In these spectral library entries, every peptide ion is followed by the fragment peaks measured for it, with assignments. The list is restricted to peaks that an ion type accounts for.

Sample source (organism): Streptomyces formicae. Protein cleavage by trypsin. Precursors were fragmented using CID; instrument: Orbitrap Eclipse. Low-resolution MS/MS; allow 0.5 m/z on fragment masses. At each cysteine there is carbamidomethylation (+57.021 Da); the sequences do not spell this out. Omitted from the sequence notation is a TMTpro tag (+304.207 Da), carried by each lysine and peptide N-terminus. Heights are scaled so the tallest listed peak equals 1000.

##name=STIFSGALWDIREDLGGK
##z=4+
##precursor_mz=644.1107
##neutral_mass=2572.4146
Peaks
- 451.3 (313) y1
- 452.3 (38) y1 isotope
- 508.3 (447) y2
- 509.3 (74) y2 isotope
- 565.3 (1000) y3
- 566.3 (212) y3 isotope
- 654.2 (107) y9 2+
- 746.9 (481) y10 2+
- 826.8 (142) b12 2+
- 948.9 (694) b14 2+
- 968.6 (102) b7
- 1081.6 (57) b8
Certainty: 99%